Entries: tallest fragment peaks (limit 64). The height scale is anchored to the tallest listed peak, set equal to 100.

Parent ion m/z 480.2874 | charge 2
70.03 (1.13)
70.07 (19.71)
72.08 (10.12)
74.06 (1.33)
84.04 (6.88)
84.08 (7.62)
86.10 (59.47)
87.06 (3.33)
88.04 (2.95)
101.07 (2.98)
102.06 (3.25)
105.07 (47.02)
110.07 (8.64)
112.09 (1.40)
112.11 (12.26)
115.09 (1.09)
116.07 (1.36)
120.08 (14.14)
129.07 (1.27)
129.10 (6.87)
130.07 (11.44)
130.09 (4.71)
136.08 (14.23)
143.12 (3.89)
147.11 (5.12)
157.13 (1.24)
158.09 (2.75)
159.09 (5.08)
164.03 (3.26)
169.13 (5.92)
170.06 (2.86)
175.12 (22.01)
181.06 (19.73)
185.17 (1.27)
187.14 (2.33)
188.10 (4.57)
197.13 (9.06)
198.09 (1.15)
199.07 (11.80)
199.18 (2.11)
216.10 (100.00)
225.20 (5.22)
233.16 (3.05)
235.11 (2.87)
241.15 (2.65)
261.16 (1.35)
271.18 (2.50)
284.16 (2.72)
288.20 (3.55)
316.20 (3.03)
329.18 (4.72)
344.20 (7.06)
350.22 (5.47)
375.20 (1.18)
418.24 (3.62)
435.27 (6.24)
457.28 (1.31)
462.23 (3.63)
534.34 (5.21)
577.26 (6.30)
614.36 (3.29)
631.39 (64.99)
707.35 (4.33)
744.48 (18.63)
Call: SQLPVFLR
Est. probability: 99%
Formula: C45H74N12O11
Mass error: +0.3 ppm
Matched intensity: 66%
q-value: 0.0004
Source protein: Glycosyltransferase (LOC100815146, I1JE14)
Residues: 171-178
Taxon: Glycine max
Annotated peaks: 175.12 y1, 288.20 y2, 435.27 y3, 534.34 y4, 631.39 y5, 316.20 y5^2, 744.48 y6, 216.10 b2, 329.18 b3, 158.09 y1-NH3, 271.18 y2-NH3, 418.24 y3-NH3, 614.36 y5-NH3, 198.09 b2-H2O, 199.07 b2-NH3, 188.10 a2, 169.13 int(PV-CO), 197.13 int(PV), 233.16 int(FL-CO), 261.16 int(FL), 344.20 int(PVF), 457.28 int(LPVF), 70.07 imm P, 72.08 imm V, 84.04 imm Q-NH3, 86.10 imm L/I, 101.07 imm Q, 112.09 imm R-NH3, 120.08 imm F
Probably mixed in: LVHLWTLDSAER [z=3] - 350.22 b3, 375.20 y3, 462.23 y4, 577.26 y5

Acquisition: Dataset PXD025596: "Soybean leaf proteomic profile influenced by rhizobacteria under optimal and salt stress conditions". The sample is from Glycine max. Leaf protein extracted with a plant total protein kit after methanol/acetone washes, tryptic digestion, shotgun LC-MS/MS on Orbitrap, Mascot search against soybean RefSeq. Experimental condition: material: leaf; setting: growth chamber, vermiculite; time: 28 days after planting. Peptides were produced with trypsin as the protease. The experiment used Q Exactive HF as its mass spectrometer.